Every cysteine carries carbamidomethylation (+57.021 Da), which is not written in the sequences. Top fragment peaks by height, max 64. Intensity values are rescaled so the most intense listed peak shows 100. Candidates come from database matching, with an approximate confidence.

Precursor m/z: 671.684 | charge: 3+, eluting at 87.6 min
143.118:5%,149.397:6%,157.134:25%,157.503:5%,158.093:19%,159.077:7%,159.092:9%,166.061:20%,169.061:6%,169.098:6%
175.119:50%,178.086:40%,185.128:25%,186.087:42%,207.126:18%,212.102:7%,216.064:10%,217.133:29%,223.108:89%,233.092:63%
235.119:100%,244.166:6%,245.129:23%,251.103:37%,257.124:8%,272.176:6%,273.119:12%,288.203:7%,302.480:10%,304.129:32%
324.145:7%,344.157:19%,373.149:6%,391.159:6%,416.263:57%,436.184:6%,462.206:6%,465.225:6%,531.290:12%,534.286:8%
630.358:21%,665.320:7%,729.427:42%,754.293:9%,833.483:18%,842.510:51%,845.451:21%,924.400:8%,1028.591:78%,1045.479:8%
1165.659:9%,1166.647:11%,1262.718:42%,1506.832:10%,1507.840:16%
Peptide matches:
#1 YSANAPFPHWIVVDLQR	0.99
Elemental formula: C95H137N25O24
Matched intensity: 73%
Backbone bonds with an ion: 11 of 16
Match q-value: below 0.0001
Observed mass: 2012.030 Da
Stretches of unproven order: Y1-S2, A3-N4, P6-P8, L15-Q16
Identified fragments:
143.118:5% "none",149.397:6% "none",157.134:25% "none",157.503:5% "none",158.093:19% "y(1)-NH3",159.077:7% "int(SA)",159.092:9% "immonium W",166.061:20% "none",169.061:6% "none",169.098:6% "int(AP)"
175.119:50% "y(1)",178.086:40% "none",185.128:25% "none",186.087:42% "int(AN)",207.126:18% "int(PH-CO)",212.102:7% "none",216.064:10% "none",217.133:29% "int(PF-CO)",223.108:89% "a(2)",233.092:63% "b(2)-H2O"
235.119:100% "int(PH)",244.166:6% "none",245.129:23% "int(PF)",251.103:37% "b(2)",257.124:8% "int(ANA)",272.176:6% "none",273.119:12% "int(SAN)",288.203:7% "none",302.480:10% "none",304.129:32% "b(3)-H2O"
324.145:7% "int(HW)",344.157:19% "int(SANA)",373.149:6% "none",391.159:6% "none",416.263:57% "y(3)",436.184:6% "b(4)",462.206:6% "none",465.225:6% "none",531.290:12% "y(4)",534.286:8% "int(PHWI)"
630.358:21% "y(5)",665.320:7% "int(PFPHW)",729.427:42% "y(6)",754.293:9% "none",833.483:18% "none",842.510:51% "y(7)",845.451:21% "none",924.400:8% "none",1028.591:78% "y(8)",1045.479:8% "none"
1165.659:9% "y(9)",1166.647:11% "none",1262.718:42% "none",1506.832:10% "y(12)",1507.840:16% "y(12) iso1"

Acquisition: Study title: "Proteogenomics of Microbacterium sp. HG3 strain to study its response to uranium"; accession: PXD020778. Sample species: Microbacterium sp. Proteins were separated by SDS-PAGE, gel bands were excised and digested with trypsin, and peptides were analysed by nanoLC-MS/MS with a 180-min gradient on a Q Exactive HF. Conditions of this sample: strain: HG3. Proteins were digested with trypsin. MS used: Q Exactive HF.